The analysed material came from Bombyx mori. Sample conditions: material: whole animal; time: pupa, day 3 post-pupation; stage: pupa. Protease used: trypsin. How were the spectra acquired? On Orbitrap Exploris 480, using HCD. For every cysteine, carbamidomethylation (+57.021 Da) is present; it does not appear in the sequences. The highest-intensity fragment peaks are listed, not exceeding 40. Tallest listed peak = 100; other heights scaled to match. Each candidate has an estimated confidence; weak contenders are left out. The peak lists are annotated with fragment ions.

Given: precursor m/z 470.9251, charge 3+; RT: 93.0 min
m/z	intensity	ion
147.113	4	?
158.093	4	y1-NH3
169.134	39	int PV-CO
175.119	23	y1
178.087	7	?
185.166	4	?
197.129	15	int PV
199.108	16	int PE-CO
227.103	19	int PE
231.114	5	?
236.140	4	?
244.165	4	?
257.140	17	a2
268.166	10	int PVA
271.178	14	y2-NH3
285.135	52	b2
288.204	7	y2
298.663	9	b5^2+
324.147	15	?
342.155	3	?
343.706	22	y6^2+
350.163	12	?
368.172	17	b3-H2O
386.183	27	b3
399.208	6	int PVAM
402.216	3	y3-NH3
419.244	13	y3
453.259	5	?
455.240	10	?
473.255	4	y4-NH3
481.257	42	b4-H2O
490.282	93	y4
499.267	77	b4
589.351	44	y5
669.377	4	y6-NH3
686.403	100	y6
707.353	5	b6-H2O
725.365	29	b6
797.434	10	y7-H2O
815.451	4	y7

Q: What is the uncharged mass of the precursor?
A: 1409.753 Da, found by subtracting 1.00728 from the m/z and multiplying the difference by 3.

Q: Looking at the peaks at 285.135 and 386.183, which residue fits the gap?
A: A residue mass of 101.048, that of threonine (T), matches the observed gap of 101.048.

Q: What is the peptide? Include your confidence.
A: HFTIPEPVAMIR
How sure: 99%

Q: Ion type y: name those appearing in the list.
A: y1, y2, y3, y4, y5, y6 and y7.